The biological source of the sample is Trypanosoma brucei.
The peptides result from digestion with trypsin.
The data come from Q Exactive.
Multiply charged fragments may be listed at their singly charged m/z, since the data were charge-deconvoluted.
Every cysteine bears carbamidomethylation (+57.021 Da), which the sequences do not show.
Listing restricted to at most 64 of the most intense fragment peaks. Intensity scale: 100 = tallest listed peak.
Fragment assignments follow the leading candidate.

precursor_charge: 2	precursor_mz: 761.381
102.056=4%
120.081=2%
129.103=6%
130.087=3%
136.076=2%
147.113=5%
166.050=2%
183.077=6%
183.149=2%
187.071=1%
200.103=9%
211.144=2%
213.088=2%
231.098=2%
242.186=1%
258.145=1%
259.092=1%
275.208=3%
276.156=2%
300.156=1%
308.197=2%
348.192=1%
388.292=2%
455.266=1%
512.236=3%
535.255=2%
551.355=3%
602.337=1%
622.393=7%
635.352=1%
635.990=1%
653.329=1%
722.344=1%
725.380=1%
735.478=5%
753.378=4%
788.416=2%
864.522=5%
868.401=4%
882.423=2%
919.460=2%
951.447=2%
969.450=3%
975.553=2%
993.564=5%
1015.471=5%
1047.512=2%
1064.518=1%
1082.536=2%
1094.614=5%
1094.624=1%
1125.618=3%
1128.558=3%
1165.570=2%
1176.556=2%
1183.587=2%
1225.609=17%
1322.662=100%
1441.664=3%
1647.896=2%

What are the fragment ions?
| m/z | ion |
|---|---|
| 102.056 | Imm-E |
| 120.081 | Imm-F |
| 129.103 | y1-H2O |
| 130.087 | y1-NH3 |
| 147.113 | y1 |
| 183.077 | b2-NH3 |
| 183.149 | PL-CO internal |
| 200.103 | b2 |
| 211.144 | PL internal |
| 258.145 | y2-H2O |
| 276.156 | y2 |
| 308.197 | PPL internal |
| 455.266 | PPLF internal |
| 535.255 | y4 |
| 602.337 | PPLFF internal |
| 788.416 | PPLFFW internal |
| 868.401 | y6 |
| 1015.471 | y7 |
| 1128.558 | y8 |
| 1225.609 | y9 |
| 1322.662 | y10 |

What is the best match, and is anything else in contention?
AQPPLFFWMQEK
Confidence: confident

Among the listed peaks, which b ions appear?
b2.